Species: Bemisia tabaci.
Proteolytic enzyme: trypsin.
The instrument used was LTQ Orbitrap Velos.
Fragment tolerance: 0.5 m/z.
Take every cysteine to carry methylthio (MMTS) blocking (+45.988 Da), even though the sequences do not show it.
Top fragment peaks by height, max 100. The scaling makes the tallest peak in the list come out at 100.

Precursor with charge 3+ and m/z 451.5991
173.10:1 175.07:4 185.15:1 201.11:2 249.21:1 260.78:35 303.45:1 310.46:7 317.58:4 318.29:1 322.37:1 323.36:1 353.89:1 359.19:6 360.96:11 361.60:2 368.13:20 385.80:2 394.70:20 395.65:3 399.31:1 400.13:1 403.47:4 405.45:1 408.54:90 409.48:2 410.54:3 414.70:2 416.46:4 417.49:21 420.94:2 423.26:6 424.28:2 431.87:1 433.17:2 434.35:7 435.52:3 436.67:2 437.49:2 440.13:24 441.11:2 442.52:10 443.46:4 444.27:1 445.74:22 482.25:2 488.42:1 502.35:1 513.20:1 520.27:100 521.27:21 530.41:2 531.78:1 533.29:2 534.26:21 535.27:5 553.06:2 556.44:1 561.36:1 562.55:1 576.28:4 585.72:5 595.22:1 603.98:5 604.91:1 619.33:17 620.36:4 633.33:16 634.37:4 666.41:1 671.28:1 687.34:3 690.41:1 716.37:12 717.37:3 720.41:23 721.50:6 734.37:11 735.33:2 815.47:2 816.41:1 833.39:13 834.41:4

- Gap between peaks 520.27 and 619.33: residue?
  The residue mass of valine (V) is 99.07, which matches the gap of 99.06.

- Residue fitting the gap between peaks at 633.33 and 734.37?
  Gap: 101.04 | Match: threonine (T) | Residue mass: 101.05

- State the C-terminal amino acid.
  K, that is, lysine.

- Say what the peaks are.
  423.26 (y(3) +LYK) | 520.27 (y(4) +P) | 260.78 (y(4)^2+) | 619.33 (y(5) +V) | 720.41 (y(6) +T) | 360.96 (y(6)^2+) | 534.26 (b(4)) | 633.33 (b(5) +V) | 734.37 (b(6) +T) | 368.13 (b(6)^2+) | 833.39 (b(7) +V) | 417.49 (b(7)^2+) | 716.37 (b(6)-H2O) | 815.47 (b(7)-H2O) | 445.74 (precursor-H2O^3+) | 424.28 (y(3) isotope) | 521.27 (y(4) isotope) | 535.27 (b(4) isotope) | 620.36 (y(5) isotope) | 634.37 (b(5) isotope) | 721.50 (y(6) isotope) | 735.33 (b(6) isotope) | 816.41 (b(7)-H2O isotope) | 834.41 (b(7) isotope)

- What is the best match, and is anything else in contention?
  KLYEVTVPLYK
Confidence in the match: 99%